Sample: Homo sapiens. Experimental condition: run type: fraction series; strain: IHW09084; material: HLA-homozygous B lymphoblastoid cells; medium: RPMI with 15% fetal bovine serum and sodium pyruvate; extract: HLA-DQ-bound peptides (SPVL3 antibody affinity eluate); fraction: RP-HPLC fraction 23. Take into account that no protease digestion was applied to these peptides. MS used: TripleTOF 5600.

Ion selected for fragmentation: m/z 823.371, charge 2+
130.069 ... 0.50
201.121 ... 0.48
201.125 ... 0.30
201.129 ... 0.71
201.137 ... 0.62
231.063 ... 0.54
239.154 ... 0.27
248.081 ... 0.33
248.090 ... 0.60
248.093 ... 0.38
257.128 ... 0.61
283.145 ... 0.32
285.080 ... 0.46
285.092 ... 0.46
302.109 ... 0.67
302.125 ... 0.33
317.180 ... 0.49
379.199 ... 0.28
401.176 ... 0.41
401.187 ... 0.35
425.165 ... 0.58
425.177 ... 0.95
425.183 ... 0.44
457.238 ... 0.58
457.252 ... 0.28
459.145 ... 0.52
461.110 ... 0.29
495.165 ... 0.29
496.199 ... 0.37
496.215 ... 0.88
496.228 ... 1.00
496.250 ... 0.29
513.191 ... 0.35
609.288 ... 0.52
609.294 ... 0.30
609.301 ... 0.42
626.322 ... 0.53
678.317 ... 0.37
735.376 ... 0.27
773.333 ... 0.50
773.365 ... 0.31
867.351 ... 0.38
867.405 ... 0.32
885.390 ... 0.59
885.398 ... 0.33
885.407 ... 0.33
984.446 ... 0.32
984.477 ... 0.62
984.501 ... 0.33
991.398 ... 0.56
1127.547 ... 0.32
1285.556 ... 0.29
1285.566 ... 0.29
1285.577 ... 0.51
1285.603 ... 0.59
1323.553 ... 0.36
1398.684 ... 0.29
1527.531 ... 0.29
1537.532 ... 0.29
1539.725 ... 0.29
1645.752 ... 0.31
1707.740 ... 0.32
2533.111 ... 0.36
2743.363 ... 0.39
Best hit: QGAANALSGDVWDIDN 0.90
Modified residues: none | Elemental formula: C69H104N20O27 | Bond coverage: 6 of 15 | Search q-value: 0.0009 | Species: Homo sapiens
Fragment assignments: 231.06: y(2)-NH3 | 248.09: y(2) | 257.13: b(3) | 425.18: b(5)-NH3 | 496.22: b(6)-NH3 | 609.30: b(7)-NH3 | 626.32: b(7) | 867.41: b(10)-H2O | 885.41: b(10) | 984.48: b(11) | 1285.58: b(13) | 1398.68: b(14) | 1645.75: prec